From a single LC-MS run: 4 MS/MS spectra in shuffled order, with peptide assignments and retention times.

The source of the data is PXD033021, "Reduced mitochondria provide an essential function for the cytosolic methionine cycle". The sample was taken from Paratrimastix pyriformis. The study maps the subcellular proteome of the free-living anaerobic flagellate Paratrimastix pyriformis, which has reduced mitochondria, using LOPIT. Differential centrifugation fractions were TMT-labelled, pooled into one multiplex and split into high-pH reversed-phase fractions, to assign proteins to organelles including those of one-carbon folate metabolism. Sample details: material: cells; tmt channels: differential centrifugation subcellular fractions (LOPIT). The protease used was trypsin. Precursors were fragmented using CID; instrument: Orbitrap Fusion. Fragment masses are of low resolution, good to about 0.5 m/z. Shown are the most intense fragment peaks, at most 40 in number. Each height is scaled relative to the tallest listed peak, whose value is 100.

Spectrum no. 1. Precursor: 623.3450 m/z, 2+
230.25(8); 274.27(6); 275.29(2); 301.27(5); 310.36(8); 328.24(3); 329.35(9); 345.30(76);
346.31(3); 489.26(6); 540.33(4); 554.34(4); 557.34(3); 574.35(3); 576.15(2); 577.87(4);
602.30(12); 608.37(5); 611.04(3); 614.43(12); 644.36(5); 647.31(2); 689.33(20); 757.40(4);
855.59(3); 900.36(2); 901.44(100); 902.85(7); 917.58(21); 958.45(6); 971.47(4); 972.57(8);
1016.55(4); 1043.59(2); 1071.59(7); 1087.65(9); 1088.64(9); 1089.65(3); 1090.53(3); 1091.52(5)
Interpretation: [TMT6plex]-VC[Carbamidomethyl]LSPDGLR (high)
Annotation: 345.30 is y(3)+ | 557.34 is y(5)+ | 644.36 is y(6)+ | 757.40 is y(7)+ | 917.58 is y(8)+ | 329.35 is b(1)+ | 489.26 is b(2)+ | 602.30 is b(3)+ | 689.33 is b(4)+ | 901.44 is b(6)+ | 958.45 is b(7)+ | 1071.59 is b(8)+ | 328.24 is y(3)-NH3+ | 540.33 is y(5)-NH3+ | 900.36 is y(8)-NH3+ | 301.27 is a(1)+ | 574.35 is a(3)+ | 1043.59 is a(8)+ | 614.43 is precursor-H2O++
Elution time: 87.8 minutes

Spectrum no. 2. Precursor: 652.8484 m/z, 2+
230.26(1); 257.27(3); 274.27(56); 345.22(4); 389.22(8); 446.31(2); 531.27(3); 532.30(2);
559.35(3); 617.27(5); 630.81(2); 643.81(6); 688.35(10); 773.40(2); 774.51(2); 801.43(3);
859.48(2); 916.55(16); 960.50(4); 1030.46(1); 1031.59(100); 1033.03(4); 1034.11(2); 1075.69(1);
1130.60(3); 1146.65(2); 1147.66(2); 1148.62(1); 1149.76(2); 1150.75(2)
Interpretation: [TMT6plex]-DTLELDDVR (high)
Annotation: 274.27 is y(2)+ | 389.22 is y(3)+ | 617.27 is y(5)+ | 859.48 is y(7)+ | 960.50 is y(8)+ | 345.22 is b(1)+ | 446.31 is b(2)+ | 559.35 is b(3)+ | 688.35 is b(4)+ | 801.43 is b(5)+ | 916.55 is b(6)+ | 1031.59 is b(7)+ | 1130.60 is b(8)+ | 257.27 is y(2)-NH3+ | 531.27 is a(3)+ | 773.40 is a(5)+ | 643.81 is precursor-H2O++
Elution time: 86.1 minutes

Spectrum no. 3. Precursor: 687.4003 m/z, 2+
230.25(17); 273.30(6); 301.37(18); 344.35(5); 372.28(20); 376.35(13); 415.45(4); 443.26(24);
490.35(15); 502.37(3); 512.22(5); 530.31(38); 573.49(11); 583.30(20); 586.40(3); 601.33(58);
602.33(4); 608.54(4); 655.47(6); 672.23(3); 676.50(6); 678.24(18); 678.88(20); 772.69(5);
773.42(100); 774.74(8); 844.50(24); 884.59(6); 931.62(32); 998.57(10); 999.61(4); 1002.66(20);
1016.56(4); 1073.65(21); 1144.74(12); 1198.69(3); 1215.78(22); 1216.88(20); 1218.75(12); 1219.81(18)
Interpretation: [TMT6plex]-AAASAPWNK[TMT6plex] (high)
Annotation: 376.35 is y(1)+ | 490.35 is y(2)+ | 676.50 is y(3)+ | 773.42 is y(4)+ | 844.50 is y(5)+ | 931.62 is y(6)+ | 1002.66 is y(7)+ | 1073.65 is y(8)+ | 301.37 is b(1)+ | 372.28 is b(2)+ | 443.26 is b(3)+ | 530.31 is b(4)+ | 601.33 is b(5)+ | 884.59 is b(7)+ | 998.57 is b(8)+ | 512.22 is b(4)-H2O+ | 583.30 is b(5)-H2O+ | 273.30 is a(1)+ | 344.35 is a(2)+ | 415.45 is a(3)+ | 502.37 is a(4)+ | 678.24 is precursor-H2O++ | 602.33 is b(5)+ isotope | 999.61 is b(8)+ isotope
Elution time: 75.9 minutes

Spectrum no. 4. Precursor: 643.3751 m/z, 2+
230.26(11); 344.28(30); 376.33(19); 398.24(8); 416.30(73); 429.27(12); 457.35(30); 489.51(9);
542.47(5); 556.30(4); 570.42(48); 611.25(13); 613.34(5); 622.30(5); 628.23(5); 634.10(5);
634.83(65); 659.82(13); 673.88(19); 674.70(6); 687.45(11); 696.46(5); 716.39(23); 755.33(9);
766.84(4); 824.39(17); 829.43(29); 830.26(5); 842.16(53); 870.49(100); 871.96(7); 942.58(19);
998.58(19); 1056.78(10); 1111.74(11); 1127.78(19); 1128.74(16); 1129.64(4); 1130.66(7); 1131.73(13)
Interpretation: [TMT6plex]-NLLANDQLR (high)
Annotation: 416.30 is y(3)+ | 716.39 is y(6)+ | 829.43 is y(7)+ | 942.58 is y(8)+ | 344.28 is b(1)+ | 457.35 is b(2)+ | 570.42 is b(3)+ | 870.49 is b(6)+ | 998.58 is b(7)+ | 1111.74 is b(8)+ | 398.24 is y(3)-H2O+ | 628.23 is y(5)-NH3+ | 429.27 is a(2)+ | 542.47 is a(3)+ | 634.83 is precursor-H2O++ | 830.26 is y(7)+ isotope
Elution time: 81.1 minutes